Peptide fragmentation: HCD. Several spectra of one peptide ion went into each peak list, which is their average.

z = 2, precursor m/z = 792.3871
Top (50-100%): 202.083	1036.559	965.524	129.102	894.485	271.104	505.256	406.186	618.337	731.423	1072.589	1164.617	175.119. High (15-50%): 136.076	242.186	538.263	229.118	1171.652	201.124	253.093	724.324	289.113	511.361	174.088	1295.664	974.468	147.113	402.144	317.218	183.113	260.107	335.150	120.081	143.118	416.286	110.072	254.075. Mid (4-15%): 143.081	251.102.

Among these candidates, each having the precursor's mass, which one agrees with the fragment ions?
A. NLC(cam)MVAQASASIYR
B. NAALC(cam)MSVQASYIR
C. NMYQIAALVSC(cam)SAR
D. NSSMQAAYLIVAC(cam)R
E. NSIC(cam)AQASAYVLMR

Pick D, NSSMQAAYLIVAC(cam)R. b and y ions matched to peaks: 1 for A, 1 for B, 1 for C, 13 for D and 2 for E.

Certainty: near certain, 99%
Explained peaks:
mz,ion
136.076,immonium Y
143.081,AA internal
174.088,a2
175.119,y1
202.083,b2
260.107,MQ internal
271.104,b3-18
289.113,b3
335.150,y2
402.144,b4-18
406.186,y3
505.256,y4
618.337,y5
731.423,y6
894.485,y7
965.524,y8
1036.559,y9
1164.617,y10
1295.664,y11